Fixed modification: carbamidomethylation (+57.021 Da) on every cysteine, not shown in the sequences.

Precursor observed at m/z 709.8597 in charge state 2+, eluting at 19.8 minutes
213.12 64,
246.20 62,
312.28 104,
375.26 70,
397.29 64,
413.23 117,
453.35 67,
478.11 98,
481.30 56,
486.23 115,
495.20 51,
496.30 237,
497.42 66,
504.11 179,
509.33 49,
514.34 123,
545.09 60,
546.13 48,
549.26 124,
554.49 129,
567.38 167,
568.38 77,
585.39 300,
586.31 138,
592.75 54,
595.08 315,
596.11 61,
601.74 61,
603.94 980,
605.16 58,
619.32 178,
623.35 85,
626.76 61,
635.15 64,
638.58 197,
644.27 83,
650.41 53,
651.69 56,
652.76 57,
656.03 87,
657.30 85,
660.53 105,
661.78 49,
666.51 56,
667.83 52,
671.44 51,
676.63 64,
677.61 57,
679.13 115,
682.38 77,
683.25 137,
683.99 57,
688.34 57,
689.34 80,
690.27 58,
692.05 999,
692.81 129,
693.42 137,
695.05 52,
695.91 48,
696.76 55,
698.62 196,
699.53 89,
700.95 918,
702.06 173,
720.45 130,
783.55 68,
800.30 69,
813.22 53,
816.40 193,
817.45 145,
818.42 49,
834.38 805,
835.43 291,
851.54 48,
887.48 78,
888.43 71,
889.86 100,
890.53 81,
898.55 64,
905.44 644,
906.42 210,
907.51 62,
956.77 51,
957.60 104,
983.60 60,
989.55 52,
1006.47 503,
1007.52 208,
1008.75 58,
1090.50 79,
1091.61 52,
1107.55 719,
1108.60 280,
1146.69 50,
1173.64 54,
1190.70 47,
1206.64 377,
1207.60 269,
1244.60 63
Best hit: VIVTTANTDEEAR
Confidence in the match: 99%
Modified residues: none
Error: -0.0 ppm
Explained intensity: 60%
From protein: Large ribosomal subunit protein uL5 (rplE, P12877)
Species: Bacillus subtilis
Observed mass: 1417.705 Da
Termini: one end was not made by the enzyme
Order not shown by the fragments: D9-E10
Interpreted peaks:
mz,ion
213.12,b2
246.20,y2
312.28,b3
375.26,y3
413.23,b4
486.23,y4-18
496.30,b5-18
497.42,b5-18+i
514.34,b5
554.49,y10^2
567.38,b6-18
568.38,b6-18+i
585.39,b6
586.31,b6+i
603.94,y11^2
619.32,y5
660.53,y12^2
671.44,a7
682.38,b7-17
700.95,precursor-18^2
720.45,y6
783.55,b8-17
816.40,y7-18
834.38,y7
835.43,y7+i
898.55,b9-17
905.44,y8
906.42,y8+i
1006.47,y9
1007.52,y9+i
1090.50,y10-17
1091.61,y10-17+i
1107.55,y10
1108.60,y10+i
1173.64,b11
1206.64,y11
1207.60,y11+i
1244.60,b12

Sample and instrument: Sample species: Bacillus subtilis subsp. subtilis str. 168. The sample: strain: 168 trp+; material: cells (intracellular proteins); extract: Arg-C digest; method: LTQ Orbitrap Elite, CID. Frag. method: CID. The fragment scans are low resolution (about ±0.5 m/z).